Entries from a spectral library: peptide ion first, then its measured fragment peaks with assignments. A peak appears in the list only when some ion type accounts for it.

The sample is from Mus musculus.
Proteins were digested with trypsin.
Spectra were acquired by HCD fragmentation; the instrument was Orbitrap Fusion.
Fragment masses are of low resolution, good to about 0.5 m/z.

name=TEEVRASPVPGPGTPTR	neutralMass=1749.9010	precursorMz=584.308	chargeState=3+
|| mass/charge || abundance || annotation ||
|| 187.09 || 282 || y3^2 ||
|| 203.17 || 307 || a2 ||
|| 231.11 || 535 || b2 ||
|| 314.78 || 3340 || y6^2 ||
|| 378.34 || 936 || b7-H2O^2 ||
|| 382.78 || 530 || y8-H2O^2 ||
|| 387.39 || 967 || b7^2 ||
|| 391.85 || 9999 || y8^2 ||
|| 426.69 || 845 || b8-H2O^2 ||
|| 435.84 || 1985 || b8^2 ||
|| 485.48 || 586 || b9^2 ||
|| 531.30 || 519 || y5 ||
|| 578.31 || 1210 || parent-H2O^3 ||
|| 628.32 || 1770 || y6 ||
|| 629.33 || 558 || y6 13C ||
|| 685.33 || 1982 || y7 ||
|| 686.36 || 786 || b6 ||
|| 755.40 || 542 || b7-H2O ||
|| 773.38 || 1319 || b7 ||
|| 774.42 || 478 || b7 13C ||
|| 782.41 || 5390 || y8 ||
|| 783.37 || 2400 || y8 13C ||
|| 941.48 || 1366 || a9 ||
|| 969.49 || 5483 || b9 ||
|| 970.46 || 3051 || b9 13C ||
|| 1123.56 || 280 || b11 ||
$$$$
How sure: 99%